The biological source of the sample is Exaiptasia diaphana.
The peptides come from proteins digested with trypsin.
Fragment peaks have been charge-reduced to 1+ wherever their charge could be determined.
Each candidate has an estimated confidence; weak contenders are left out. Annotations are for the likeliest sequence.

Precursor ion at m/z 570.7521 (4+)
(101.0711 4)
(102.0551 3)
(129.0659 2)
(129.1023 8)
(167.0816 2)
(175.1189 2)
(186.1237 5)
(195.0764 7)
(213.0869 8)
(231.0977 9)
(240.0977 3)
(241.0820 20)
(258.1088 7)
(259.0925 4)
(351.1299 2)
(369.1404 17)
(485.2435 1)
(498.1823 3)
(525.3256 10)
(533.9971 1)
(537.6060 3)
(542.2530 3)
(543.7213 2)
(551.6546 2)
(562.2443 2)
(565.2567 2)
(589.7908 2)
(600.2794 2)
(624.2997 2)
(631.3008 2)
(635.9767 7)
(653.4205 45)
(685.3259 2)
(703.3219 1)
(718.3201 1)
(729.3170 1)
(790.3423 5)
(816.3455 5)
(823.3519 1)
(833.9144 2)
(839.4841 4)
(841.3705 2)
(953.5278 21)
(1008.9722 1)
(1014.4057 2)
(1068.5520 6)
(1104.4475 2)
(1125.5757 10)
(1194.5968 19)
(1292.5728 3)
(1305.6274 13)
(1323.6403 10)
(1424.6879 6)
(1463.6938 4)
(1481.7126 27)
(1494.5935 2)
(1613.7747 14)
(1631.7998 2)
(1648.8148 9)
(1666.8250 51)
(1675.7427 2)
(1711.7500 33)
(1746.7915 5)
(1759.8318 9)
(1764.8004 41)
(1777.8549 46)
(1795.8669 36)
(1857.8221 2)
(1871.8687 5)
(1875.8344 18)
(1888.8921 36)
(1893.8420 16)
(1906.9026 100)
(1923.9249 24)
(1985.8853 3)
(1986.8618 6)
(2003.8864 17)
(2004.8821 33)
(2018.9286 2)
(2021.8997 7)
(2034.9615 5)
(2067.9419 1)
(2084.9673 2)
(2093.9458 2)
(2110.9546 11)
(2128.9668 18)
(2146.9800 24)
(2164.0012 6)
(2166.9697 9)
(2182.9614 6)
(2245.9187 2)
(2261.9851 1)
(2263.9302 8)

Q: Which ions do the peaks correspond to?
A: [(175.1189, "y(1) +R"), (525.3256, "y(4) +PPR"), (653.4205, "y(5) +K"), (839.4841, "y(7) +AD"), (953.5278, "y(8) +N"), (1068.5520, "y(9) +D"), (1125.5757, "y(10) +G"), (1292.5728, "y(11) +S[Phospho]"), (790.3423, "y(14)^2 +GTE"), (1764.8004, "y(16) +GK"), (1893.8420, "y(17) +E"), (2021.8997, "y(18) +Q"), (259.0925, "b(2) +EE"), (1194.5968, "y(11)-H3PO4"), (1323.6403, "y(12)-H3PO4"), (1424.6879, "y(13)-H3PO4"), (1481.7126, "y(14)-H3PO4"), (1666.8250, "y(16)-H3PO4"), (1746.7915, "y(16)-H2O"), (833.9144, "y(16)-H3PO4^2"), (1795.8669, "y(17)-H3PO4"), (1875.8344, "y(17)-H2O"), (1923.9249, "y(18)-H3PO4"), (2003.8864, "y(18)-H2O"), (2004.8821, "y(18)-NH3"), (241.0820, "b(2)-H2O"), (369.1404, "b(3)-H2O"), (498.1823, "b(4)-H2O"), (841.3705, "b(8)-H2O"), (102.0551, "a(1)"), (231.0977, "a(2)"), (186.1237, "int(GK)"), (240.0977, "int(EQ-H2O)"), (258.1088, "int(EQ)"), (101.0711, "imm. Q")]

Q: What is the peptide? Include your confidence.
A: EEQEGKGTES[Phospho]GDNADKPPRR
Certainty: 95%

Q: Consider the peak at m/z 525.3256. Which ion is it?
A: That's y(4) at m/z 525.3256, in other words the last 4 residues (PPRR), charge 1+.